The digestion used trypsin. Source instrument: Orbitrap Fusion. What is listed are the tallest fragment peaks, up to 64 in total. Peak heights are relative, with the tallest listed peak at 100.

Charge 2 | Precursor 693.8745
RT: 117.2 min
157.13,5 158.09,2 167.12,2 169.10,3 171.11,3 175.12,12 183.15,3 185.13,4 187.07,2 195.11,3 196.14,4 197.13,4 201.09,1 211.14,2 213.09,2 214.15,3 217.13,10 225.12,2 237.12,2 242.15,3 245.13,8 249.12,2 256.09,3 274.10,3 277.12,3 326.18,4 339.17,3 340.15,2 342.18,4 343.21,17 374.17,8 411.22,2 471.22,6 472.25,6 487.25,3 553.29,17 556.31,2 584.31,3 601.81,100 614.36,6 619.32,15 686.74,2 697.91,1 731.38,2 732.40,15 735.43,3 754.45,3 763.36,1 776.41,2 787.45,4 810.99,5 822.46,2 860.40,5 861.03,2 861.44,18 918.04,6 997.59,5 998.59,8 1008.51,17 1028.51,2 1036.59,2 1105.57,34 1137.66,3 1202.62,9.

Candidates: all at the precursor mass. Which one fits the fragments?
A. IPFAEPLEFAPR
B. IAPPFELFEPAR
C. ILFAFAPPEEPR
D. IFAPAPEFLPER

Option B, IAPPFELFEPAR. How many b and y ions does each candidate match? 5 for A, 12 for B, 1 for C and 1 for D.

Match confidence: very strong
What each peak is: y10++ at 601.81; y9+ at 1105.57; y7+ at 861.44; y8+ at 1008.51; y3+ at 343.21; y9++ at 553.29; y6+ at 732.40; y5+ at 619.32; y1+ at 175.12; int PF-CO at 217.13; y10+ at 1202.62; int PFE at 374.17; int PF at 245.13; int PPFE at 471.22; y4+ at 472.25; a2+ at 157.13; y3-NH3+ at 326.18; b2+ at 185.13; int PPF at 342.18; int FE at 277.12; int AP at 169.10; int PFEL at 487.25; int PPFEL at 584.31; int PP at 195.11; int FE-CO at 249.12; y1-NH3+ at 158.09; int PPFELF at 731.38; b2-H2O+ at 167.12; int PFELFE at 763.36